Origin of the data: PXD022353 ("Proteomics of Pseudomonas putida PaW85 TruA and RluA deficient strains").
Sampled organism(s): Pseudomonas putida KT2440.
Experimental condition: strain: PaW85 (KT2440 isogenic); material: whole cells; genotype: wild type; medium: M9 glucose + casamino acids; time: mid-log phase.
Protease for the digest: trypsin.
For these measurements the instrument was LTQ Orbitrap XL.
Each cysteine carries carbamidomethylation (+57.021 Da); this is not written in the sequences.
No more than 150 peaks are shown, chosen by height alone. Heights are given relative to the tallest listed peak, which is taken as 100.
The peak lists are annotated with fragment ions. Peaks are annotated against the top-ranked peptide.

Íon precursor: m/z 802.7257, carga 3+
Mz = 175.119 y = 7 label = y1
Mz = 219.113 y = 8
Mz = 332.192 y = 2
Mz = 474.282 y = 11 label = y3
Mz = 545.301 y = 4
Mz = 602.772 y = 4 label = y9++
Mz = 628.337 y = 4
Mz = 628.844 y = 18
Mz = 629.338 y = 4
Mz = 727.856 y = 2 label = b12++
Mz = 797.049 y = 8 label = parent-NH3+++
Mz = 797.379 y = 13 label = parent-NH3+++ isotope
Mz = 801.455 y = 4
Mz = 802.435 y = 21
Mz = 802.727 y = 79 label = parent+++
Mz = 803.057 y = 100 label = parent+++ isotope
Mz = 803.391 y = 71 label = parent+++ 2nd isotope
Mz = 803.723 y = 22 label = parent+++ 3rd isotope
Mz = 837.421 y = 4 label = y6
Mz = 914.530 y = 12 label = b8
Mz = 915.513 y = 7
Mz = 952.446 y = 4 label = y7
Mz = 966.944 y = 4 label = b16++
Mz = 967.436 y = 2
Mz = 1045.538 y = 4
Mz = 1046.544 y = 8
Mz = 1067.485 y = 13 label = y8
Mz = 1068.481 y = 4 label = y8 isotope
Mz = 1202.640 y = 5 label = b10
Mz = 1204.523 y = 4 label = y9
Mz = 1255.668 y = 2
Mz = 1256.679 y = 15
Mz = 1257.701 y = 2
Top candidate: FVIRDGLICQHDDTFDLWR (0.90)
Chemical formula: C108H160N30O31S; Error: -1.4 ppm; Taxon: Pseudomonas putida; Precursor neutral mass: 2405.155 Da; Stretches of unproven order: F1-I8, C9-Q10, T14-D16, L17-W18